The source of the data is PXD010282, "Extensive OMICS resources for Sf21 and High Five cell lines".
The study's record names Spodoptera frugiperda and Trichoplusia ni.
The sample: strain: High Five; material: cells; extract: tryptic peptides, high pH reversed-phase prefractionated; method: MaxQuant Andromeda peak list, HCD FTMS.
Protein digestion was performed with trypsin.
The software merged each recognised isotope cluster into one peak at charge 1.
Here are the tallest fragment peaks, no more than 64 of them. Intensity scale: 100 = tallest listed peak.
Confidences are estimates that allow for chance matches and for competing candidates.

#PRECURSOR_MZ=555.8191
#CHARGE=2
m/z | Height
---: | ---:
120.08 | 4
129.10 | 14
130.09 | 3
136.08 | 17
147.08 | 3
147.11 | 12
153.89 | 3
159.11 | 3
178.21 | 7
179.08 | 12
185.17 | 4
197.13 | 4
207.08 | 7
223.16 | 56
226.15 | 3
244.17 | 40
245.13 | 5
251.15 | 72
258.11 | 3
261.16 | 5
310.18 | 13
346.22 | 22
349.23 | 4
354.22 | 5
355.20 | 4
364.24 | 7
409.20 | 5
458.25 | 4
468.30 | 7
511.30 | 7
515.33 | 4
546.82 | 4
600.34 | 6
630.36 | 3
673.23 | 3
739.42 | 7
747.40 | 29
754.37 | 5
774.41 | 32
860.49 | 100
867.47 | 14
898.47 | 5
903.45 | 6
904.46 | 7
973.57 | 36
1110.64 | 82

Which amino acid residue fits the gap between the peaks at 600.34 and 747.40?
The residue mass of phenylalanine (F) is 147.07, which matches the gap of 147.06.

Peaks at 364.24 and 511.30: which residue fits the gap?
The gap comes to 147.06. The residue that fits is phenylalanine (F), residue mass 147.07.

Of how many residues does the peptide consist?
9 residues in total.

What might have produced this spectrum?
HLLFVEQPK [0.85] or HILFVEQPK [0.10]

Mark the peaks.
860.49: y7, 1110.64: p, 251.15: b2, 223.16: a2, 244.17: y2, 973.57: y8, 747.40: y6, 346.22: b3-H2O, 129.10: y1-H2O, 867.47: b7, 147.11: y1, 739.42: b6, 364.24: b3, 511.30: b4, 600.34: y5, 261.16: int. LF, 354.22: y3-H2O, 546.82: p-H2O++, 355.20: y3-NH3, 120.08: imm(F), 130.09: y1-NH3, 226.15: y2-H2O